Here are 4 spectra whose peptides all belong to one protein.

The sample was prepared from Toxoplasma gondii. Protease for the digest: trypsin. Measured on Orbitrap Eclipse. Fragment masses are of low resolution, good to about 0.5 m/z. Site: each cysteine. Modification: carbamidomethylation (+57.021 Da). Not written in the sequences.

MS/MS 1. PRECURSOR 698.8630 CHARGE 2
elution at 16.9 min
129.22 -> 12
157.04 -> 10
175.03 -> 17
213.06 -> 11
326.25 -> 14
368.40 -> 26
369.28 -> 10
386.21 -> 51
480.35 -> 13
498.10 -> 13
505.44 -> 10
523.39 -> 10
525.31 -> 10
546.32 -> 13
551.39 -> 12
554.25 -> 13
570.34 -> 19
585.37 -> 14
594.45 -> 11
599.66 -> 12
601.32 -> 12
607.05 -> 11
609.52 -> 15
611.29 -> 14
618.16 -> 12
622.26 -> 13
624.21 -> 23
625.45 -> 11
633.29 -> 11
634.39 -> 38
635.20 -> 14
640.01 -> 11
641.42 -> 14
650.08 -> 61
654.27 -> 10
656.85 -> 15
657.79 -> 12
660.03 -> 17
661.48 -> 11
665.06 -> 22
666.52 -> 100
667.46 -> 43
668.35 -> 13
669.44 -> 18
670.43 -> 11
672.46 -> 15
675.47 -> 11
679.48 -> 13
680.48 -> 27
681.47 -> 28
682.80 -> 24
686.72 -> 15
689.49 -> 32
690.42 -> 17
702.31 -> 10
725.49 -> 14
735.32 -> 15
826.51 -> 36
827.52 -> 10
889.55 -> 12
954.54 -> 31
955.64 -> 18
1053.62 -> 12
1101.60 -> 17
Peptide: ETLVQTTGPHGTR
Match confidence: 0.99
Peak annotations: 634.39 y12^2+, 826.51 y8, 689.49 precursor-H2O^2+, 954.54 y9, 955.64 y9 M+1, 175.03 y1, 672.46 b6, 725.49 y7, 326.25 b3-H2O, 554.25 b5-NH3, 1053.62 y10, 213.06 b2-H2O, 827.52 y8 M+1

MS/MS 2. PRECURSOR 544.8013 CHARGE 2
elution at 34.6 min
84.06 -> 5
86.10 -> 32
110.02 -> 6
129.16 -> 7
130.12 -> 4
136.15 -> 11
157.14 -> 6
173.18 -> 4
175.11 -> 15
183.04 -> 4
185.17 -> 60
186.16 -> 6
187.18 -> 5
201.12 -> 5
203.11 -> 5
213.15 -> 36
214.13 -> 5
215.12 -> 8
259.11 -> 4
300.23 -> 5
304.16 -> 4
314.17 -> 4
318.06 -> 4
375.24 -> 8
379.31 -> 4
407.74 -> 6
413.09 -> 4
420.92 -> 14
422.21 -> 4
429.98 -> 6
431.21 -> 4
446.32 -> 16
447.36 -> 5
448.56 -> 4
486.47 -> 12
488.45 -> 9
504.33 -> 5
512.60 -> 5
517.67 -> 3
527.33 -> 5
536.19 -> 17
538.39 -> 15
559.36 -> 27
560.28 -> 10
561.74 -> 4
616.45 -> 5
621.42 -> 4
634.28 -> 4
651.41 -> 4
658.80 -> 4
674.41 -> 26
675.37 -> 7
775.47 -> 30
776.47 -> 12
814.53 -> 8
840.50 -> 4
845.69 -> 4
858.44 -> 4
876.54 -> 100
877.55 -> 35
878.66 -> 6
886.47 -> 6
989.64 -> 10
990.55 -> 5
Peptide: VLTTDLAAER
Match confidence: 0.99
Peak annotations: 876.54 y8, 185.17 a2, 213.15 b2, 877.55 y8 M+1, 86.10 imm. L/I, 775.47 y7, 559.36 y5, 674.41 y6, 536.19 precursor-H2O^2+, 446.32 y4, 175.11 y1, 776.47 y7 M+1, 486.47 y9-H2O^2+, 989.64 y9, 560.28 y5 M+1, 375.24 y3, 675.37 y6 M+1, 157.14 y1-H2O, 447.36 y4 M+1, 990.55 y9 M+1, 304.16 y2, 858.44 y8-H2O, 314.17 b3

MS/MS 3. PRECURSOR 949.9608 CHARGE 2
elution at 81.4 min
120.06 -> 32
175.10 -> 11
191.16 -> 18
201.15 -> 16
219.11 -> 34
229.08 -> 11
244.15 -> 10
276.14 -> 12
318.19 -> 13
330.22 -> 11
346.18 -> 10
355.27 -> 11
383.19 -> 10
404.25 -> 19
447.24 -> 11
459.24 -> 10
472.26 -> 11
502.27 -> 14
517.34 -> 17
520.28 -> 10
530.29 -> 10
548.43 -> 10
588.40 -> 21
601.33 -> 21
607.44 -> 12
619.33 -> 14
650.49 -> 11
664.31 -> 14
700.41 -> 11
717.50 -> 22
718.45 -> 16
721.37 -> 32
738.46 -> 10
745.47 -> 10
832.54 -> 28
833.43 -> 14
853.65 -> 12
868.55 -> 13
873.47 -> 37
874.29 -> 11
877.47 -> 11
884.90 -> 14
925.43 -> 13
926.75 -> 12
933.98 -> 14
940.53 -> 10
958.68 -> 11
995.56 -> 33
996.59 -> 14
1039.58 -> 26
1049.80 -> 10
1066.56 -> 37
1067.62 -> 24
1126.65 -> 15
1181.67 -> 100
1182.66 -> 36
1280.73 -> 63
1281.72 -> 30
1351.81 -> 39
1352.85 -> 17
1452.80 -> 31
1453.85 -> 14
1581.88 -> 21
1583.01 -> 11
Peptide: AFVETAVDAYDEAIQTR
Match confidence: 0.99
Peak annotations: 1181.67 y10, 1280.73 y11, 1351.81 y12, 1066.56 y9, 219.11 b2, 995.56 y8, 120.06 imm. F, 1452.80 y13, 1281.72 y11 M+1, 832.54 y7, 1039.58 a10, 1067.62 b10, 717.50 y6, 588.40 y5, 1581.88 y14, 601.33 b6-H2O, 404.25 y3, 191.16 a2, 517.34 y4, 1352.85 y12 M+1, 718.45 b7, 201.15 b2-H2O, 619.33 b6, 1453.85 y13 M+1, 996.59 y8 M+1, 318.19 b3, 276.14 y2, 175.10 y1, 1583.01 y14 M+1, 700.41 b7-H2O or y6-NH3, 447.24 b4, 520.28 a5, 548.43 b5, 530.29 b5-H2O

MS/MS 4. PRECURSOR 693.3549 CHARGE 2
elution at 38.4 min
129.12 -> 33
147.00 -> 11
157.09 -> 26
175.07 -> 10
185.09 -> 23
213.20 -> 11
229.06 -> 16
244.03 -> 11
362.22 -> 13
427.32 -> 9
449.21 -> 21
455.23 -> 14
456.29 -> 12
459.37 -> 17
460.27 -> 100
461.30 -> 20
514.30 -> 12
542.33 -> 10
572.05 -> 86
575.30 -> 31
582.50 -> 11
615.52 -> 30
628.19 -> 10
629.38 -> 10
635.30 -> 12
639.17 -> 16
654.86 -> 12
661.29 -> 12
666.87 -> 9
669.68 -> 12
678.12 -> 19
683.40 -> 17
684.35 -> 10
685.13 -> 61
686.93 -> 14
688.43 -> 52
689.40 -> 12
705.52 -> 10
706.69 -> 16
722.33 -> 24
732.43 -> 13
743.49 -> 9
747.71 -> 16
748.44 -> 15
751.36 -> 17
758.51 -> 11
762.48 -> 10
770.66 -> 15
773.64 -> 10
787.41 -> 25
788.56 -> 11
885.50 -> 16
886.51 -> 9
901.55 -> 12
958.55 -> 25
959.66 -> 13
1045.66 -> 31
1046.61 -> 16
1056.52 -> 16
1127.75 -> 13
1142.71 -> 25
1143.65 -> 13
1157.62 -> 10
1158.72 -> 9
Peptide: GVSPSGNVLDPTSR
Match confidence: 0.99
Peak annotations: 460.27 y4, 572.05 y11^2+, 688.43 y6, 129.12 a2, 575.30 y5, 1045.66 y10, 615.52 y12^2+, 157.09 b2, 958.55 y9, 1142.71 y11, 787.41 y7, 461.30 y4 M+1, 1046.61 y10 M+1, 959.66 y9 M+1, 1143.65 y11 M+1, 689.40 y6 M+1, 901.55 y8, 788.56 y7 M+1, 175.07 y1

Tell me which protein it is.
Peptidase, M28 family protein (TGME49_225850, S8F0T7).